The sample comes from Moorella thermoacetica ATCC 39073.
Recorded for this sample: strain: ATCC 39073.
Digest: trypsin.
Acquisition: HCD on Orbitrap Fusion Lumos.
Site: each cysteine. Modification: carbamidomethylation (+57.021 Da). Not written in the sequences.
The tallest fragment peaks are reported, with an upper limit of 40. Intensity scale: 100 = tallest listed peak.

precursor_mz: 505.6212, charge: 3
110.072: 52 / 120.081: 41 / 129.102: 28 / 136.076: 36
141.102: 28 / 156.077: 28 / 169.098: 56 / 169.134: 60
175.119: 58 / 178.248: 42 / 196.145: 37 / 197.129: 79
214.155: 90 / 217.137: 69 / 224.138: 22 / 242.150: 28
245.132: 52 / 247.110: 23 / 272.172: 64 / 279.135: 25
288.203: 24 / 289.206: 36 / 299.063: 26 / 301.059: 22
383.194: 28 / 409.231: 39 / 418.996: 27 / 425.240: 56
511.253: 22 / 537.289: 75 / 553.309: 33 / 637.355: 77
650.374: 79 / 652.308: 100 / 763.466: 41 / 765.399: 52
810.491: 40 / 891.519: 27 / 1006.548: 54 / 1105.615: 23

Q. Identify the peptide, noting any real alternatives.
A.
- QLPAVDQLLQHPR: 0.99

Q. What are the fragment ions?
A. 175.119 -> y1+ | 272.172 -> y2+ | 409.231 -> y3+ | 537.289 -> y4+ | 650.374 -> y5+ | 763.466 -> y6+ | 891.519 -> y7+ | 1006.548 -> y8+ | 1105.615 -> y9+ | 553.309 -> y9++ | 637.355 -> y11++ | 425.240 -> y11+++ | 242.150 -> b2+ | 224.138 -> b2-H2O+ | 214.155 -> a2+ | 141.102 -> internal-PA-CO | 169.098 -> internal-PA | 383.194 -> internal-PAVD | 511.253 -> internal-PAVDQ | 110.072 -> Imm-H